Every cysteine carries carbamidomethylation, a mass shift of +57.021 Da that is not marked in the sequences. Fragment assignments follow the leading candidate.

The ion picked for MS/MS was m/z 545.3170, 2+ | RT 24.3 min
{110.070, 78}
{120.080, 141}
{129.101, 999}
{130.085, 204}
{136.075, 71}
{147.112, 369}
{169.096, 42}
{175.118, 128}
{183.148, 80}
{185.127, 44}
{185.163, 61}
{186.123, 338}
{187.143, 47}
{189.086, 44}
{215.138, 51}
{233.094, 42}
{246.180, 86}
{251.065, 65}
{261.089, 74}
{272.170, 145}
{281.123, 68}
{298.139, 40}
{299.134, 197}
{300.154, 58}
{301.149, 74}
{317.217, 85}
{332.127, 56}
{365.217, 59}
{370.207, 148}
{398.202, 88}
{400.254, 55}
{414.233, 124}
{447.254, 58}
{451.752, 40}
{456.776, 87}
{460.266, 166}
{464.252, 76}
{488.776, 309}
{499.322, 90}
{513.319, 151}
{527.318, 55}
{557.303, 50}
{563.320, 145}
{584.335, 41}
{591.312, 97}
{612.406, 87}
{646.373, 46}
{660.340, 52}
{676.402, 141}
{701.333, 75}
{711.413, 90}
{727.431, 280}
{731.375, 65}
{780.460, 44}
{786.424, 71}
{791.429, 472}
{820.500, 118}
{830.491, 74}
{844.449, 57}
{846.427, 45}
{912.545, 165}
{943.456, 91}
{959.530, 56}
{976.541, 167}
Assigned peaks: 129.101: y(1)-H2O, 130.085: y(1)-NH3, 147.112: y(1), 246.180: y(2), 301.149: internal GKD, 317.217: y(3), 400.254: y(4)-CH4SO, 414.233: b(4), 451.752: y(8)-NH3++, 456.776: y(9)-CH4SO++, 460.266: y(8)++, 464.252: y(4), 488.776: y(9)++, 499.322: a(5), 513.319: parent-CH4SO++, 527.318: b(5), 563.320: y(5), 612.406: y(6)-CH4SO, 676.402: y(6), 727.431: y(7)-CH4SO, 780.460: b(8)-CH4SO, 791.429: y(7), 844.449: b(8), 912.545: y(9)-CH4SO, 976.541: y(9)
Peptide matches:
1. IGKDIVM[Oxidation]AVK	secure
Mass error: -6.3 ppm; Share of listed intensity explained: 59%; Backbone bonds with an ion: 9 of 9; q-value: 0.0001; Measured neutral mass: 1088.619 Da

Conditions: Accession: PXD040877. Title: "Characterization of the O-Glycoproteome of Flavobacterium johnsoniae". Organism(s): Flavobacterium johnsoniae UW101. Recorded for this sample: strain: UW101; material: soluble fraction; extract: SDS-PAGE gel bands, trypsin digest. For digestion, trypsin was used. The peptides were measured on Orbitrap Fusion Lumos.